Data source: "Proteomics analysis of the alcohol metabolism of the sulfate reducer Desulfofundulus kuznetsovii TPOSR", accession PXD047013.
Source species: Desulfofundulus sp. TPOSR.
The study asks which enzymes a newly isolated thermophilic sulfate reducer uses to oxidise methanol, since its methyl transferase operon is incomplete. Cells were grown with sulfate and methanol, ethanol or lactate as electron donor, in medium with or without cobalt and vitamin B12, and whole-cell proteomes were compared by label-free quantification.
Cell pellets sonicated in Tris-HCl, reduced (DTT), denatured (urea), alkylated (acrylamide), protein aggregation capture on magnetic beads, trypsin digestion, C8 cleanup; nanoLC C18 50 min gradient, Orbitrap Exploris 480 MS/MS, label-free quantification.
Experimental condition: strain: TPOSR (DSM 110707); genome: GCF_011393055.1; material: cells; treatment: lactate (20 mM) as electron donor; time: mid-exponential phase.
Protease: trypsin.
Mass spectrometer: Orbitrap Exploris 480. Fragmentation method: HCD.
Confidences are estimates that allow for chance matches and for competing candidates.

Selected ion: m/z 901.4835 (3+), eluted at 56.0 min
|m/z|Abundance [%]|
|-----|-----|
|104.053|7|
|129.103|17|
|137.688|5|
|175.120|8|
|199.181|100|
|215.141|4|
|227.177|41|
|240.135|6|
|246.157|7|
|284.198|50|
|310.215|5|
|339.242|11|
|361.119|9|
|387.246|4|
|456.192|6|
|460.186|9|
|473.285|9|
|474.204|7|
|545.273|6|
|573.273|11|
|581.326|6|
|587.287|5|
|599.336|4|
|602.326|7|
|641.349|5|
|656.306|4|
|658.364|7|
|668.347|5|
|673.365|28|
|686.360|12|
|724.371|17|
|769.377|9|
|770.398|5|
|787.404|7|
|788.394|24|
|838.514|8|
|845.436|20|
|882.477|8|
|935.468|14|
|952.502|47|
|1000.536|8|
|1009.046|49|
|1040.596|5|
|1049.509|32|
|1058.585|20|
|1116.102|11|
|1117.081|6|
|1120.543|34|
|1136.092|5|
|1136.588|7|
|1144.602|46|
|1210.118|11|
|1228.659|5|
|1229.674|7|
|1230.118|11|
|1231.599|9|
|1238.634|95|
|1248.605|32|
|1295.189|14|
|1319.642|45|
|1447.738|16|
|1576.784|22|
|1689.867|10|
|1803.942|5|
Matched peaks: 175.12 y1; 246.16 y2; 473.29 y4; 602.33 y5; 673.37 y6; 788.39 y7; 935.47 y8; 1049.51 y9; 1120.54 y10; 1248.61 y11; 1319.64 y12; 1447.74 y13; 724.37 y13^2; 1576.78 y14; 1689.87 y15; 845.44 y15^2; 952.50 y17^2; 1009.05 y18^2; 1058.59 y19^2; 1116.10 y20^2; 1144.60 y21^2; 1210.12 y22^2; 1238.63 y23^2; 1295.19 y24^2; 227.18 b2; 284.20 b3; 587.29 b6; 686.36 b7; 1000.54 y18-17^2; 1136.09 y21-17^2; 1230.12 y23-17^2; 668.35 b7-18; 882.48 b9-18; 199.18 a2; 658.36 a7; 215.14 int(LT); 361.12 int(GMGD); 104.05 M immonium; 1136.59 y21-17^2+i
Likeliest peptide: ILGMGDVLTLIEKAQANFDAEQVAR 99%
Mods: none | Chemical formula: C118H196N32O38S | Mass error: +6.6 ppm | Bonds covered: 22 of 24 | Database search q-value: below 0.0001 | Precursor neutral mass: 2701.429 Da | Residues whose order the peaks leave open: T9-L10, Q22-V23